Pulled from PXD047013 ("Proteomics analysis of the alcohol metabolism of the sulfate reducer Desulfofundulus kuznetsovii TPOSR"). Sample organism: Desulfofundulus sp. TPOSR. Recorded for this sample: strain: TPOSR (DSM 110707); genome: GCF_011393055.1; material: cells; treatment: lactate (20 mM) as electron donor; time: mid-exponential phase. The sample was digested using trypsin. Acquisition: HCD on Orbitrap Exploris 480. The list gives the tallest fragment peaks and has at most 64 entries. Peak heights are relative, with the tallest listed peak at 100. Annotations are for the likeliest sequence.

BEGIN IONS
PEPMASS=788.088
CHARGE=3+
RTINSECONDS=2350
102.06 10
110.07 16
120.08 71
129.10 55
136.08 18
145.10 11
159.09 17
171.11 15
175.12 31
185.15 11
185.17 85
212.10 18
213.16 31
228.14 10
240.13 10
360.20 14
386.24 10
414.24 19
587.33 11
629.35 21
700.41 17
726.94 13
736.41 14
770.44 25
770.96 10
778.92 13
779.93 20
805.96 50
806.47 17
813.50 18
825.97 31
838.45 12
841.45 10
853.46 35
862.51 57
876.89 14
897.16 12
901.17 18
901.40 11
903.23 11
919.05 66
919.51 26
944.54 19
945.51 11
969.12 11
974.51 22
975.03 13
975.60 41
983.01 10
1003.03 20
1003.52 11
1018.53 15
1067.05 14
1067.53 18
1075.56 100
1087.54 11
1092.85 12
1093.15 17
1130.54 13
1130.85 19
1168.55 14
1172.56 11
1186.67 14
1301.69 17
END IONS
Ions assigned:
| m/z | ion |
|---|---|
| 175.12 | y1 +R |
| 360.20 | y3 +GQ |
| 587.33 | y5 +NI |
| 700.41 | y6 +L |
| 813.50 | y7 +I |
| 944.54 | y8 +M |
| 1186.67 | y10 +NK |
| 1301.69 | y11 +D |
| 736.41 | y13²⁺ +GL |
| 779.93 | y14²⁺ +S |
| 853.46 | y15²⁺ +F |
| 983.01 | y17²⁺ +QM |
| 1018.53 | y18²⁺ +A |
| 1075.56 | y20²⁺ +GG |
| 213.16 | b2 +LV |
| 1067.05 | y20-NH3²⁺ |
| 185.17 | a2 |
| 120.08 | imm. F |
Top candidate: LVGGAQMFSGLDNKMILNIGQR 0.99
Calculated monoisotopic mass: 2361.2297 Da
Share of listed intensity explained: 38%
From protein: Probable chemoreceptor glutamine deamidase CheD (cheD, A0A1M6FV54)
Protein positions: 98-119